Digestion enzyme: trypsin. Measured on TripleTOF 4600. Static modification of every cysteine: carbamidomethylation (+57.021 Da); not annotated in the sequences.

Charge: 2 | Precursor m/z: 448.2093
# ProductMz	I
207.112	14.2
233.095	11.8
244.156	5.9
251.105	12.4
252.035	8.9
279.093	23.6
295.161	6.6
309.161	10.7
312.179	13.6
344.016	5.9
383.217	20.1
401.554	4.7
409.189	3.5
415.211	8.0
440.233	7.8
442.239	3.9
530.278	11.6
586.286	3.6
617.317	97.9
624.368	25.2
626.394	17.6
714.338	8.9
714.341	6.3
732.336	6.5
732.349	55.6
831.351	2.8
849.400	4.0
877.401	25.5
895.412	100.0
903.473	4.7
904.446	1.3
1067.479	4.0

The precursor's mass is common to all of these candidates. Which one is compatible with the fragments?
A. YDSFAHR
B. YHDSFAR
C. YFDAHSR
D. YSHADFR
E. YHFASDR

A fits best.

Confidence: firm
Marked peaks: a2 = 251.105 | b2 = 279.093 | y5(2+) = 309.161 | y2 = 312.179 | y3 = 383.217 | y4 = 530.278 | y5 = 617.317 | y6-18 = 714.338 | y6 = 732.349 | p = 895.412